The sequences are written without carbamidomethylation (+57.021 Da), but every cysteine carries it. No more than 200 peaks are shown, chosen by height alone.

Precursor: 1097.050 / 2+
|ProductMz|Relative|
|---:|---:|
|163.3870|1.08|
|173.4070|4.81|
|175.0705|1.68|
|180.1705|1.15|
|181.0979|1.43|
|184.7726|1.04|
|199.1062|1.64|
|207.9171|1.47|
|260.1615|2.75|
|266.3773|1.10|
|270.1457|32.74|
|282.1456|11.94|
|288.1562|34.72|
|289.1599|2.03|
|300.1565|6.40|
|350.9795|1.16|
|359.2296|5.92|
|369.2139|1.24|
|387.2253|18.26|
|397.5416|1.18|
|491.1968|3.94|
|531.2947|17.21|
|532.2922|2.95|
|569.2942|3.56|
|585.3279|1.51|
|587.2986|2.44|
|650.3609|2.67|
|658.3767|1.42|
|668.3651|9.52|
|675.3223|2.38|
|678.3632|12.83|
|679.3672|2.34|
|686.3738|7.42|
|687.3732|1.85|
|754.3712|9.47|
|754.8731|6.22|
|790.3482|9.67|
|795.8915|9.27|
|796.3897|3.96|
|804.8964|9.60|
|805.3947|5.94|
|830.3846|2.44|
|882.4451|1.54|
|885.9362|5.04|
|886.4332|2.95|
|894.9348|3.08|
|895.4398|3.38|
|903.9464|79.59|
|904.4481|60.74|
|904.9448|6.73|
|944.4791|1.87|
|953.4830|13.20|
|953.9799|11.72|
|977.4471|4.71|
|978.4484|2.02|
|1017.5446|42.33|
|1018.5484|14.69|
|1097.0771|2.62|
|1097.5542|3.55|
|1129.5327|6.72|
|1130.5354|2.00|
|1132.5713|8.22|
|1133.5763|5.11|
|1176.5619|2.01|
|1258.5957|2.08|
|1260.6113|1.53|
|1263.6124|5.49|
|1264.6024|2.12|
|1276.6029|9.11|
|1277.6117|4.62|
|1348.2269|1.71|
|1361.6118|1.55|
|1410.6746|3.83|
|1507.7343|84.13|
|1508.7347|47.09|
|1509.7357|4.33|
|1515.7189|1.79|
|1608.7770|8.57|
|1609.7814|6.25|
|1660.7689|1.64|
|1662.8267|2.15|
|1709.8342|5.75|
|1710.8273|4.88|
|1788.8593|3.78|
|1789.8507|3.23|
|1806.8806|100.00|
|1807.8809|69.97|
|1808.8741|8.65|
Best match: SSIVPTTPFMDPEIFPWTK 99%
Modified residues: none | Species: Ferrimicrobium acidiphilum | Order not shown by the fragments: P12-I14, P16-K19
Fragment ions: y4 at 531.2947; y5 at 678.3632; y8 at 1017.5446; y9 at 1132.5713; y10 at 1263.6124; y11 at 1410.6746; y12 at 1507.7343; y12²⁺ at 754.3712; y13 at 1608.7770; y13²⁺ at 804.8964; y14 at 1709.8342; y15 at 1806.8806; y15²⁺ at 903.9464; y16²⁺ at 953.4830; b2 at 175.0705; b3 at 288.1562; b4 at 387.2253; b6 at 585.3279; b7 at 686.3738; b11 at 1176.5619; b15 at 1662.8267; y13-H2O²⁺ at 795.8915; y15-H2O at 1788.8593; y15-H2O²⁺ at 894.9348; y16-H2O²⁺ at 944.4791; b3-H2O at 270.1457; b4-H2O at 369.2139; b7-H2O at 668.3651; a3 at 260.1615; a4 at 359.2296; a7 at 658.3767; internal-PTT-H2O at 282.1456; internal-PTT at 300.1565; internal-PFMD at 491.1968; internal-PTTPFM at 675.3223; b3 13C at 289.1599; y5 13C at 679.3672; b7 13C at 687.3732; y12²⁺ 13C at 754.8731; y13-H2O²⁺ 13C at 796.3897; y13²⁺ 13C at 805.3947; y15-H2O²⁺ 13C at 895.4398; y15²⁺ 13C at 904.4481; y15²⁺ 13C2 at 904.9448; y16²⁺ 13C at 953.9799; y8 13C at 1018.5484; y9 13C at 1133.5763; y12 13C at 1508.7347; y12 13C2 at 1509.7357; y13 13C at 1609.7814; y14 13C at 1710.8273; y15-H2O 13C at 1789.8507; y15 13C at 1807.8809; y15 13C2 at 1808.8741

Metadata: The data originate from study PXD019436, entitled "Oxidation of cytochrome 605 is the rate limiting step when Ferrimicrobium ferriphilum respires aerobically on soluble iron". Biological source: Ferrimicrobium acidiphilum DSM 19497. Conditions of this sample: strain: DSM 19497; material: cells. Protease for the digest: trypsin. Instrument: Orbitrap Fusion; fragmentation: HCD.